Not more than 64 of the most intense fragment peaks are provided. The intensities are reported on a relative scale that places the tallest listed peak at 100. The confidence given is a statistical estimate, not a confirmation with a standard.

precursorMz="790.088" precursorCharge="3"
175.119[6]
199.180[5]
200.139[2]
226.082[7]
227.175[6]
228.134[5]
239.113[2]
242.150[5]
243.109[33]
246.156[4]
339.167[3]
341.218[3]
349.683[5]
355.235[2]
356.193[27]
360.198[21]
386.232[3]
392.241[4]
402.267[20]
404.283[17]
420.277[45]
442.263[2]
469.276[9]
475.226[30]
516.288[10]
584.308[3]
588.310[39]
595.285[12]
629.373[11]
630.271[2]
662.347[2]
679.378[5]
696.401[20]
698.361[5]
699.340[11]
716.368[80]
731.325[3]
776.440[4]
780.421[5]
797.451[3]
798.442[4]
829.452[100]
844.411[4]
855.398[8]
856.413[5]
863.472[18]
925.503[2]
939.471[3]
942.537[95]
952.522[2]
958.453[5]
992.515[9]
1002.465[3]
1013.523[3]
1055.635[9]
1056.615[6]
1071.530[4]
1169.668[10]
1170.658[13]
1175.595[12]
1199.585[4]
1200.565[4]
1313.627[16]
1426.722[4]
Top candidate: NQILNLTTDN(+0.98)ANILLQIDNAR
Probability: 80%
Close rivals: NQILNLTTDNAN(+0.98)ILLQIDNAR (prob. 15%)
Protein's organism: Homo sapiens
Peak assignments, taking the likeliest candidate:
175.119[6] = y_1
199.180[5] = internal IL-CO
200.139[2] = internal LN-CO
226.082[7] = b_2-NH3
227.175[6] = internal IL
228.134[5] = internal LN
239.113[2] = ?
242.150[5] = internal QI
243.109[33] = b_2
246.156[4] = y_2
339.167[3] = b_3-NH3
341.218[3] = internal ILN
349.683[5] = y_6-H2O++
355.235[2] = internal QIL
356.193[27] = b_3
360.198[21] = y_3
386.232[3] = ?
392.241[4] = ?
402.267[20] = ?
404.283[17] = ?
420.277[45] = ?
442.263[2] = internal LNLT
469.276[9] = b_4
475.226[30] = y_4
516.288[10] = ?
584.308[3] = ?
588.310[39] = y_5
595.285[12] = ?
629.373[11] = ?
630.271[2] = ?
662.347[2] = ?
679.378[5] = b_6-NH3
696.401[20] = b_6
698.361[5] = y_6-H2O
699.340[11] = y_6-NH3
716.368[80] = y_6
731.325[3] = ?
776.440[4] = ?
780.421[5] = b_7-NH3
797.451[3] = b_7
798.442[4] = ?
829.452[100] = y_7
844.411[4] = ?
855.398[8] = ?
856.413[5] = ?
863.472[18] = ?
925.503[2] = y_8-NH3
939.471[3] = ?
942.537[95] = y_8
952.522[2] = ?
958.453[5] = ?
992.515[9] = ?
1002.465[3] = ?
1013.523[3] = b_9
1055.635[9] = ?
1056.615[6] = ?
1071.530[4] = ?
1169.668[10] = y_10
1170.658[13] = ?
1175.595[12] = ?
1199.585[4] = b_11
1200.565[4] = ?
1313.627[16] = b_12
1426.722[4] = b_13

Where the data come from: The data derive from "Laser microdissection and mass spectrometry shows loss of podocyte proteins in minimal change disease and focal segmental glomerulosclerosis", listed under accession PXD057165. Organism of origin: Homo sapiens. FFPE kidney sections on PEN slides, deparaffinized; glomeruli laser-microdissected; proteins extracted by heating at 98°C in Tris/zwittergent, reduced with TCEP, alkylated with iodoacetamide, digested with trypsin/LysC; label-free LC-MS/MS on Q Exactive. Recorded for this sample: material: kidney glomeruli (laser-microdissected, FFPE biopsy); clinical group: control (time zero kidney transplant). Digestion of the proteins employed trypsin. MS instrument: Q Exactive.